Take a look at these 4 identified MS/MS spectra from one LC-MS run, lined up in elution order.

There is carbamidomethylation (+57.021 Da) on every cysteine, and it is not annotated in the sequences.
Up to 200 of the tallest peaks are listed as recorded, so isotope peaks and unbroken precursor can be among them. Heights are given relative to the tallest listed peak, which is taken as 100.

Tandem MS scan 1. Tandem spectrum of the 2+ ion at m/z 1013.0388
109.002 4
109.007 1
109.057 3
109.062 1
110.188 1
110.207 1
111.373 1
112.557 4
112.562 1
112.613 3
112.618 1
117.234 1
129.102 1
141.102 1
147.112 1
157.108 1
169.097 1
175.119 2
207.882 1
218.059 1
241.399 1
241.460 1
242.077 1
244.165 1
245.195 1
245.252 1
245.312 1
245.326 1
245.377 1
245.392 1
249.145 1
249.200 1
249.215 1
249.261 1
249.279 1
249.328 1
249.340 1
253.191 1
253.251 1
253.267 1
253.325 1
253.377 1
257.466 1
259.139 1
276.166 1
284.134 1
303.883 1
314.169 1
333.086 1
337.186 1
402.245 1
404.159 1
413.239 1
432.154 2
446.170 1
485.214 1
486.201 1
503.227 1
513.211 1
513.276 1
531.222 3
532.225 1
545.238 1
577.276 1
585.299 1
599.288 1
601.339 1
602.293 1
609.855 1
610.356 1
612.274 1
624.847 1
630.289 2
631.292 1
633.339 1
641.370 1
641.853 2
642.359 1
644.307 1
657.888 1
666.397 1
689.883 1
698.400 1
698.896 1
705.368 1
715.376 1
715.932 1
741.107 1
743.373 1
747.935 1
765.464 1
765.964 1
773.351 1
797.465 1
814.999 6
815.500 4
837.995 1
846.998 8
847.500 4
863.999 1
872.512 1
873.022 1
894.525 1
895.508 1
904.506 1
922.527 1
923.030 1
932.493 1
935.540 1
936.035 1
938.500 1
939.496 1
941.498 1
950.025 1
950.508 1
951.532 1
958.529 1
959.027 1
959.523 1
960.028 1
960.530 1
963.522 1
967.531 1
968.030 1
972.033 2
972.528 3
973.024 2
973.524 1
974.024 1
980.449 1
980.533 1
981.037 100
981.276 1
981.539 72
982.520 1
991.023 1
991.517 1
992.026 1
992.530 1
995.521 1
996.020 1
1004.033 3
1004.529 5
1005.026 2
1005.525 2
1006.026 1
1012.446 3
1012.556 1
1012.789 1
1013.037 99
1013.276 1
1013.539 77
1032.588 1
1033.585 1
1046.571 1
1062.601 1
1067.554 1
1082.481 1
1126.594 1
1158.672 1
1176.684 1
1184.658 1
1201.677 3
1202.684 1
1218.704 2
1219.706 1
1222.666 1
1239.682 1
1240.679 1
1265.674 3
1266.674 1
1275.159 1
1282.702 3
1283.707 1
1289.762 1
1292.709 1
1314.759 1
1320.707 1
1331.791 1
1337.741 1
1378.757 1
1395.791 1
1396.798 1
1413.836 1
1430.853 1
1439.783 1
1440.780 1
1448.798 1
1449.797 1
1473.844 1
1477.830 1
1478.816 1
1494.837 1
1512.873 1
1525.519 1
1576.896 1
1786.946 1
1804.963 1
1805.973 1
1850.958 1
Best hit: GCDVVVIPAGVPRKPGM[Oxidation]TR, 90%
PTMs: oxidation on M17; Formula: C86H149N27O25S2; Monoisotopic mass: 2024.0659 Da; Protein: Malate dehydrogenase, mitochondrial (MDH2, P40926); Residues the ladder does not order: G1-C2, P8-V11, P12-R13, P15-M17
Assigned peaks: 175.12 -> y1, 276.17 -> y2, 577.28 -> y5, 705.37 -> y6, 958.53 -> y8, 1282.70 -> y12, 641.85 -> y12++, 1395.79 -> y13, 698.40 -> y13++, 747.94 -> y14++, 797.47 -> y15++, 847.00 -> y16++, 904.51 -> y17++, 218.06 -> b2, 333.09 -> b3, 432.15 -> b4, 531.22 -> b5, 630.29 -> b6, 743.37 -> b7, 1067.55 -> b11, 1320.71 -> b13, 1448.80 -> b14, 1850.96 -> b18, 157.11 -> y1-H2O, 259.14 -> y2-NH3, 513.28 -> y5-CH4SO, 641.37 -> y6-CH4SO, 894.53 -> y8-CH4SO, 941.50 -> y8-NH3, 1218.70 -> y12-CH4SO, 1265.67 -> y12-NH3, 609.86 -> y12-CH4SO++, 633.34 -> y12-NH3++, 1331.79 -> y13-CH4SO, 1378.76 -> y13-NH3, 666.40 -> y13-CH4SO++, 689.88 -> y13-NH3++, 1430.85 -> y14-CH4SO, 1477.83 -> y14-NH3, 715.93 -> y14-CH4SO++, 1576.90 -> y15-NH3, 765.46 -> y15-CH4SO++, 815.00 -> y16-CH4SO++, 838.00 -> y16-H2O++, 872.51 -> y17-CH4SO++, 895.51 -> y17-H2O++, 513.21 -> b5-H2O, 612.27 -> b6-H2O, 404.16 -> a4, 503.23 -> a5, 602.29 -> a6, 715.38 -> a7, 1292.71 -> a13, 981.04 -> prec-CH4SO++, 1004.03 -> prec-H2O++, 1004.53 -> prec-NH3++, 1013.04 -> prec++, 314.17 -> internal DVV, 413.24 -> internal DVVV, 532.23 -> b5 isotope, 610.36 -> y12-CH4SO++ isotope, 631.29 -> b6 isotope, 642.36 -> y12++ isotope, 698.90 -> y13++ isotope, 765.96 -> y15-CH4SO++ isotope, 815.50 -> y16-CH4SO++ isotope, 847.50 -> y16++ isotope, 959.52 -> y8 isotope, 960.53 -> y8 2nd isotope, 981.54 -> prec-CH4SO++ isotope, 1005.03 -> prec-NH3++ isotope, 1005.53 -> prec-NH3++ 2nd isotope, 1006.03 -> prec-NH3++ 3rd isotope, 1013.54 -> prec++ isotope, 1219.71 -> y12-CH4SO isotope, 1266.67 -> y12-NH3 isotope, 1283.71 -> y12 isotope, 1396.80 -> y13 isotope, 1449.80 -> b14 isotope

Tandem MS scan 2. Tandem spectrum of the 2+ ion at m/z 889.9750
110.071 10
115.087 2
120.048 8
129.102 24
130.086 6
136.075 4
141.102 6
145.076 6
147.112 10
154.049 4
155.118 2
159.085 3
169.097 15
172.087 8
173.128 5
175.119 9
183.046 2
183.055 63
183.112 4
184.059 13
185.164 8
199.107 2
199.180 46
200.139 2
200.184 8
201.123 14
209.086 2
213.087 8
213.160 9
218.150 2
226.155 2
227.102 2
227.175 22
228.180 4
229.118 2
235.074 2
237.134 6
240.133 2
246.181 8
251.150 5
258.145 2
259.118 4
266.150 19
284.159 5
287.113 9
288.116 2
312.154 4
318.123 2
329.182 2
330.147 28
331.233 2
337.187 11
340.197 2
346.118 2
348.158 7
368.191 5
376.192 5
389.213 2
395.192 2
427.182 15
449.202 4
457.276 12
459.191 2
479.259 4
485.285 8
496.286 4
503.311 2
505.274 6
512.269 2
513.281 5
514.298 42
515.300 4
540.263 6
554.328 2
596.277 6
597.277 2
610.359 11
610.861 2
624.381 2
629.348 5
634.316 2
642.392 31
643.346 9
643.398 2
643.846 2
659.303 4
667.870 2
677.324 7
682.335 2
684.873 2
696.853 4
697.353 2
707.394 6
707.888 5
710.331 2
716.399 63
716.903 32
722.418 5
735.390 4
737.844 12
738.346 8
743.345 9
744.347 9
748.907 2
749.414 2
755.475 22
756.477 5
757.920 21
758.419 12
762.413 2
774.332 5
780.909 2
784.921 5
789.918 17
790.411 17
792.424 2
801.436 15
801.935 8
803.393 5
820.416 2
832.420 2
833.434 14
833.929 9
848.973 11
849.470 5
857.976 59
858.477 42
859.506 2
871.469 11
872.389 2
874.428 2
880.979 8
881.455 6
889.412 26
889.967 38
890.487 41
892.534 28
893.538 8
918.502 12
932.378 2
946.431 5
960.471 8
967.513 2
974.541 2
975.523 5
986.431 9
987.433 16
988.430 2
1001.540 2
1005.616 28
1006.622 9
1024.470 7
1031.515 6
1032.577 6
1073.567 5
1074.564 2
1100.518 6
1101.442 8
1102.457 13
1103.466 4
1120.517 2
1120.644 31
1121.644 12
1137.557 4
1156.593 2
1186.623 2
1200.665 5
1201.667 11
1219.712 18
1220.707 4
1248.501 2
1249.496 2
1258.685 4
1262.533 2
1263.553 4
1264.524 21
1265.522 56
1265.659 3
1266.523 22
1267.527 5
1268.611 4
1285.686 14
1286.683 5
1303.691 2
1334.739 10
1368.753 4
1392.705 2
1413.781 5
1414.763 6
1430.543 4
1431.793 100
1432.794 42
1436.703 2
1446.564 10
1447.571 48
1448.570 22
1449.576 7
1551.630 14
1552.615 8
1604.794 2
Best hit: ISM[Oxidation]PDVDLHLKGPNVK, 99%
PTMs: oxidation on M3; Formula: C78H131N21O24S; Monoisotopic mass: 1777.9397 Da; Protein: Neuroblast differentiation-associated protein AHNAK (AHNAK, Q09666); Residues the ladder does not order: P13-N14
Assigned peaks: 147.11 -> y1, 246.18 -> y2, 457.28 -> y4, 514.30 -> y5, 642.39 -> y6, 755.48 -> y7, 892.53 -> y8, 1005.62 -> y9, 503.31 -> y9++, 1120.64 -> y10, 1219.71 -> y11, 610.36 -> y11++, 1334.74 -> y12, 667.87 -> y12++, 1431.79 -> y13, 716.40 -> y13++, 789.92 -> y14++, 833.43 -> y15++, 201.12 -> b2, 348.16 -> b3, 659.30 -> b6, 774.33 -> b7, 1024.47 -> b9, 1137.56 -> b10, 1265.66 -> b11, 129.10 -> y1-H2O, 130.09 -> y1-NH3, 1413.78 -> y13-H2O, 1414.76 -> y13-NH3, 707.39 -> y13-H2O++, 757.92 -> y14-CH4SO++, 780.91 -> y14-H2O++, 801.44 -> y15-CH4SO++, 183.11 -> b2-H2O, 284.16 -> b3-CH4SO, 330.15 -> b3-H2O, 710.33 -> b7-CH4SO, 960.47 -> b9-CH4SO, 1073.57 -> b10-CH4SO, 173.13 -> a2, 857.98 -> prec-CH4SO++, 881.46 -> prec-NH3++, 213.09 -> internal PD, 229.12 -> internal DL, 235.07 -> internal SM[Oxidation], 251.15 -> internal LH, 312.15 -> internal PDV, 368.19 -> internal GPNV, 427.18 -> internal PDVD, 459.19 -> internal M[Oxidation]PDV, 479.26 -> internal DLHL, 540.26 -> internal PDVDL, 677.32 -> internal PDVDLH, 110.07 -> imm H, 515.30 -> y5 isotope, 610.86 -> y11++ isotope, 643.40 -> y6 isotope, 716.90 -> y13++ isotope, 756.48 -> y7 isotope, 758.42 -> y14-CH4SO++ isotope, 801.94 -> y15-CH4SO++ isotope, 833.93 -> y15++ isotope, 858.48 -> prec-CH4SO++ isotope, 893.54 -> y8 isotope, 1006.62 -> y9 isotope, 1074.56 -> b10-CH4SO isotope, 1121.64 -> y10 isotope, 1220.71 -> y11 isotope, 1432.79 -> y13 isotope

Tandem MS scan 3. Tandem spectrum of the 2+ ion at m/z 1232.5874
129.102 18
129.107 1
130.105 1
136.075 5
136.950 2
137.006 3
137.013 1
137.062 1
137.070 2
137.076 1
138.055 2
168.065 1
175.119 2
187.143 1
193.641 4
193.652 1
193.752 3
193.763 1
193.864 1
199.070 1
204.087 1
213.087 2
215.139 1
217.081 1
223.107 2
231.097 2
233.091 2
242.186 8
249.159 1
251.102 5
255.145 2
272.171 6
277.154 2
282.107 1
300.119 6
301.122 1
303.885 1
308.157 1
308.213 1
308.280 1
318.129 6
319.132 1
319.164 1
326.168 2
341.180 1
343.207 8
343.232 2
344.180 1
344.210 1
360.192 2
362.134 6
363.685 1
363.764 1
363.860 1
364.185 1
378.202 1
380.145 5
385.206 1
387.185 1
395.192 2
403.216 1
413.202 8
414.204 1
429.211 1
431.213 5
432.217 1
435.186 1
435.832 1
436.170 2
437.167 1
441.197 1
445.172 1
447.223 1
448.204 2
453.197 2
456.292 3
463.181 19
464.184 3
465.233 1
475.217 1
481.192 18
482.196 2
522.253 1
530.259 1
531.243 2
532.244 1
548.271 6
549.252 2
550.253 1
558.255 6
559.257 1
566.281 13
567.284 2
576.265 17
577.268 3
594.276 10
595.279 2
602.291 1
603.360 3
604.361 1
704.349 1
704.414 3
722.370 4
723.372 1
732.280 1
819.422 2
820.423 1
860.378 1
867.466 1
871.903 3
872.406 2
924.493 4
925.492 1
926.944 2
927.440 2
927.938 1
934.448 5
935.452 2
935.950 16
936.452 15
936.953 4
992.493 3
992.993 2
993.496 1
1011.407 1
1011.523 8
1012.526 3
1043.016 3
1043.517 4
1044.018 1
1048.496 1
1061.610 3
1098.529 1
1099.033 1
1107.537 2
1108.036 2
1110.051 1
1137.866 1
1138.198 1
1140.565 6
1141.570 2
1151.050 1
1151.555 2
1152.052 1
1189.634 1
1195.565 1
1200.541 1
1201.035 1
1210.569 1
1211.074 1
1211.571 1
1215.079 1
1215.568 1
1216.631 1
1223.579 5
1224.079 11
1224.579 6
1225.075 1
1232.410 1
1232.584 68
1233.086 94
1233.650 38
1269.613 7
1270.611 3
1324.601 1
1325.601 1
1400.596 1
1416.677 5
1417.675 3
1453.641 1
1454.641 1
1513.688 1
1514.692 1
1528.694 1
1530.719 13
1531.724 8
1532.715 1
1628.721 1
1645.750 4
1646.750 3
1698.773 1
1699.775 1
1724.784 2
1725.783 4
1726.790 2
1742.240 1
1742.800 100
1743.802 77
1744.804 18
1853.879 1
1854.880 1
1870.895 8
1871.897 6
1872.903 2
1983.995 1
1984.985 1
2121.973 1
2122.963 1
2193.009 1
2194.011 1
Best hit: YSETLKPDNFEESGYTFIAPR, 99%
PTMs: none; Formula: C112H162N26O37; Monoisotopic mass: 2463.1594 Da; Protein: Voltage-dependent calcium channel subunit alpha-2/delta-1 (CACNA2D1, P54289); Residues the ladder does not order: none
Assigned peaks: 175.12 -> y1, 272.17 -> y2, 343.21 -> y3, 456.29 -> y4, 603.36 -> y5, 704.41 -> y6, 867.47 -> y7, 924.49 -> y8, 1011.52 -> y9, 1140.57 -> y10, 1269.61 -> y11, 1416.68 -> y12, 1530.72 -> y13, 1645.75 -> y14, 1742.80 -> y15, 871.90 -> y15++, 1870.90 -> y16, 935.95 -> y16++, 992.49 -> y17++, 1043.02 -> y18++, 1107.54 -> y19++, 1151.05 -> y20++, 251.10 -> b2, 380.15 -> b3, 481.19 -> b4, 594.28 -> b5, 722.37 -> b6, 819.42 -> b7, 934.45 -> b8, 1048.50 -> b9, 1195.57 -> b10, 1324.60 -> b11, 1453.64 -> b12, 2121.97 -> b18, 2193.01 -> b19, 255.15 -> y2-NH3, 1513.69 -> y13-NH3, 1628.72 -> y14-NH3, 1724.78 -> y15-H2O, 1725.78 -> y15-NH3, 1853.88 -> y16-NH3, 926.94 -> y16-H2O++, 1098.53 -> y19-H2O++, 233.09 -> b2-H2O, 362.13 -> b3-H2O, 463.18 -> b4-H2O, 576.27 -> b5-H2O, 223.11 -> a2, 453.20 -> a4, 566.28 -> a5, 1223.58 -> prec-H2O++, 1224.08 -> prec-NH3++, 1232.58 -> prec++, 187.14 -> internal TL-CO, 199.07 -> internal SE-H2O, 213.09 -> internal PD, 215.14 -> internal TL, 217.08 -> internal SE, 231.10 -> internal ET, 242.19 -> internal LK, 300.12 -> internal SET-H2O, 318.13 -> internal SET, 326.17 -> internal ETL-H2O, 341.18 -> internal KPD, 343.23 -> internal TLK, 344.18 -> internal ETL, 431.21 -> internal SETL, 437.17 -> internal ESGY, 732.28 -> internal PDNFEE, 136.08 -> imm Y, 301.12 -> internal SET-H2O isotope, 319.13 -> internal SET isotope, 344.21 -> y3 isotope, 432.22 -> internal SETL isotope, 464.18 -> b4-H2O isotope, 482.20 -> b4 isotope, 567.28 -> a5 isotope, 577.27 -> b5-H2O isotope, 595.28 -> b5 isotope, 604.36 -> y5 isotope, 723.37 -> b6 isotope, 820.42 -> b7 isotope, 872.41 -> y15++ isotope, 925.49 -> y8 isotope, 927.44 -> y16-H2O++ isotope, 927.94 -> y16-H2O++ 2nd isotope, 935.45 -> b8 isotope, 936.45 -> y16++ isotope, 936.95 -> y16++ 2nd isotope, 992.99 -> y17++ isotope, 993.50 -> y17++ 2nd isotope, 1012.53 -> y9 isotope, 1043.52 -> y18++ isotope, 1044.02 -> y18++ 2nd isotope, 1099.03 -> y19-H2O++ isotope, 1108.04 -> y19++ isotope, 1141.57 -> y10 isotope, 1151.56 -> y20++ isotope, 1152.05 -> y20++ 2nd isotope, 1224.58 -> prec-NH3++ isotope, 1225.08 -> prec-NH3++ 2nd isotope, 1233.09 -> prec++ isotope, 1270.61 -> y11 isotope, 1325.60 -> b11 isotope, 1417.68 -> y12 isotope, 1454.64 -> b12 isotope, 1514.69 -> y13-NH3 isotope, 1531.72 -> y13 isotope, 1532.72 -> y13 2nd isotope, 1646.75 -> y14 isotope, 1726.79 -> y15-NH3 isotope, 1743.80 -> y15 isotope, 1744.80 -> y15 2nd isotope, 1854.88 -> y16-NH3 isotope, 1871.90 -> y16 isotope, 1872.90 -> y16 2nd isotope, 2122.96 -> b18 isotope, 2194.01 -> b19 isotope

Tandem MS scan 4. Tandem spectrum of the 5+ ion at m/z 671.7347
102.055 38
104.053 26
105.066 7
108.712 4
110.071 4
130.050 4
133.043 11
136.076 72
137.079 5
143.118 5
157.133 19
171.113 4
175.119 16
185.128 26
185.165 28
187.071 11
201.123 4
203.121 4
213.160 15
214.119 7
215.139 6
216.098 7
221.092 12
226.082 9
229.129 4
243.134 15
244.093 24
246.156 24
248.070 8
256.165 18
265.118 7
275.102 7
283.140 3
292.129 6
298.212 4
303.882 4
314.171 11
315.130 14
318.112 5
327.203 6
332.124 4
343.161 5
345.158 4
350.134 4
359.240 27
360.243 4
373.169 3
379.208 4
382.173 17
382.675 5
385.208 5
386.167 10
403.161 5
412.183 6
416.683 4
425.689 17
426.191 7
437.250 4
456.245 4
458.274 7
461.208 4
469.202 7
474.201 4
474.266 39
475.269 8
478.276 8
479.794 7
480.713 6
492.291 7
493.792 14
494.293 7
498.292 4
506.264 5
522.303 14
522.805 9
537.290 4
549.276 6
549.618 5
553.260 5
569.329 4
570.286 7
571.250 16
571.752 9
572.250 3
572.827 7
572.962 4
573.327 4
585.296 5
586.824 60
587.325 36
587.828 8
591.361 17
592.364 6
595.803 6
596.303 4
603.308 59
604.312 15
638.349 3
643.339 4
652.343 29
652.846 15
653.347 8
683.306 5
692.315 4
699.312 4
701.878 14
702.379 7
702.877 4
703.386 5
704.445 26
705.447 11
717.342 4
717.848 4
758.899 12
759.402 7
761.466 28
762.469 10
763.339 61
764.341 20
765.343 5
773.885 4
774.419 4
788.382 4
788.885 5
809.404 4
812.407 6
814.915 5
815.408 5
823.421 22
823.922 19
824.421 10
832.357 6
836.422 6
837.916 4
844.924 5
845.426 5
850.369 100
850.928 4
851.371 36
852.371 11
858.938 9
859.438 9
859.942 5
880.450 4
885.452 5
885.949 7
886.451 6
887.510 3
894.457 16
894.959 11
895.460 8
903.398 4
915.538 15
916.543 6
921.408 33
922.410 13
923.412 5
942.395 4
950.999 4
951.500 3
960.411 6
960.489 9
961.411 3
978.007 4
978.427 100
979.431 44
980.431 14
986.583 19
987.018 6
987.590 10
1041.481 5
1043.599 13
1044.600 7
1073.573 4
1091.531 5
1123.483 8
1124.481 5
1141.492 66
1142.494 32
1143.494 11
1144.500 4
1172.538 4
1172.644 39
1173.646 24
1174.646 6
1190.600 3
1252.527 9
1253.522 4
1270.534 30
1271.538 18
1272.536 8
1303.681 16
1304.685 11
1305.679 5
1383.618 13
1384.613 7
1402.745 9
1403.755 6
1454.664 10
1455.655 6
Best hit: VLGAHILGPGAGEMVNEAALALEYGASCEDIAR, 99%
PTMs: only the fixed ones; Formula: C144H232N40O48S2; Monoisotopic mass: 3353.6384 Da; Protein: Dihydrolipoyl dehydrogenase, mitochondrial (DLD, P09622); Residues the ladder does not order: V1-L2, G3-H5, P9-G10
Assigned peaks: 175.12 -> y1, 246.16 -> y2, 359.24 -> y3, 474.27 -> y4, 603.31 -> y5, 763.34 -> y6, 382.17 -> y6++, 850.37 -> y7, 425.69 -> y7++, 921.41 -> y8, 461.21 -> y8++, 978.43 -> y9, 1141.49 -> y10, 571.25 -> y10++, 1270.53 -> y11, 1383.62 -> y12, 692.32 -> y12++, 1454.66 -> y13, 213.16 -> b2, 478.28 -> b5, 591.36 -> b6, 704.45 -> b7, 761.47 -> b8, 915.54 -> b10, 458.27 -> b10++, 986.58 -> b11, 493.79 -> b11++, 1043.60 -> b12, 522.30 -> b12++, 1172.64 -> b13, 586.82 -> b13++, 1303.68 -> b14, 652.34 -> b14++, 1402.75 -> b15, 701.88 -> b15++, 758.90 -> b16++, 823.42 -> b17++, 858.94 -> b18++, 894.46 -> b19++, 951.00 -> b20++, 229.13 -> y2-NH3, 585.30 -> y5-H2O, 373.17 -> y6-H2O++, 832.36 -> y7-H2O, 416.68 -> y7-H2O++, 903.40 -> y8-H2O, 960.41 -> y9-H2O, 480.71 -> y9-H2O++, 1123.48 -> y10-H2O, 1252.53 -> y11-H2O, 683.31 -> y12-H2O++, 643.34 -> b14-H2O++, 814.92 -> b17-NH3++, 885.45 -> b19-H2O++, 885.95 -> b19-NH3++, 978.01 -> b21-NH3++, 185.17 -> a2, 143.12 -> internal LG-CO, 157.13 -> internal AL-CO, 171.11 -> internal LG, 185.13 -> internal AL, 187.07 -> internal GE, 214.12 -> internal VN, 215.14 -> internal LE-CO, 216.10 -> internal GAS, 221.09 -> internal YG, 226.08 -> internal NE-H2O, 243.13 -> internal LE, 244.09 -> internal NE, 248.07 -> internal SC, 256.17 -> internal AAL, 283.14 -> internal GPGA, 292.13 -> internal YGA, 298.21 -> internal LAL, 314.17 -> internal ALE, 315.13 -> internal NEA, 318.11 -> internal GEM, 327.20 -> internal AALA, 332.12 -> internal EYG-H2O, 343.16 -> internal VNE, 345.16 -> internal MVN, 350.13 -> internal EYG, 379.21 -> internal LGAH, 385.21 -> internal EAAL, 386.17 -> internal NEAA, 412.18 -> internal PGAGE, 474.20 -> internal EMVN, 102.06 -> imm E, 104.05 -> imm M, 110.07 -> imm H, 133.04 -> imm C(cam), 136.08 -> imm Y, 137.08 -> imm Y isotope, 360.24 -> y3 isotope, 382.68 -> y6++ isotope, 426.19 -> y7++ isotope, 475.27 -> y4 isotope, 494.29 -> b11++ isotope, 522.81 -> b12++ isotope, 571.75 -> y10++ isotope, 572.25 -> y10++ 2nd isotope, 587.33 -> b13++ isotope, 587.83 -> b13++ 2nd isotope, 592.36 -> b6 isotope, 604.31 -> y5 isotope, 652.85 -> b14++ isotope, 653.35 -> b14++ 2nd isotope, 702.38 -> b15++ isotope, 702.88 -> b15++ 2nd isotope, 705.45 -> b7 isotope, 759.40 -> b16++ isotope, 762.47 -> b8 isotope, 764.34 -> y6 isotope, 765.34 -> y6 2nd isotope, 823.92 -> b17++ isotope, 824.42 -> b17++ 2nd isotope, 851.37 -> y7 isotope, 852.37 -> y7 2nd isotope, 859.44 -> b18++ isotope, 859.94 -> b18++ 2nd isotope, 886.45 -> b19-NH3++ isotope, 894.96 -> b19++ isotope, 895.46 -> b19++ 2nd isotope, 916.54 -> b10 isotope, 922.41 -> y8 isotope, 923.41 -> y8 2nd isotope, 951.50 -> b20++ isotope, 961.41 -> y9-H2O isotope, 979.43 -> y9 isotope, 980.43 -> y9 2nd isotope, 987.59 -> b11 isotope, 1044.60 -> b12 isotope, 1124.48 -> y10-H2O isotope, 1142.49 -> y10 isotope, 1143.49 -> y10 2nd isotope, 1144.50 -> y10 3rd isotope, 1173.65 -> b13 isotope, 1174.65 -> b13 2nd isotope, 1253.52 -> y11-H2O isotope, 1271.54 -> y11 isotope, 1272.54 -> y11 2nd isotope, 1304.69 -> b14 isotope, 1305.68 -> b14 2nd isotope, 1384.61 -> y12 isotope, 1403.76 -> b15 isotope, 1455.66 -> y13 isotope

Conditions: The sample under study is from Homo sapiens. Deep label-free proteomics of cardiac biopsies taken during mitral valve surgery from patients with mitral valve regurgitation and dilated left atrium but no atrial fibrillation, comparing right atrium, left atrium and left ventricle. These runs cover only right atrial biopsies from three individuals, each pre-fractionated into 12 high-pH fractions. Digestion of the proteins employed trypsin. Instrument: Q Exactive (fragmentation by HCD).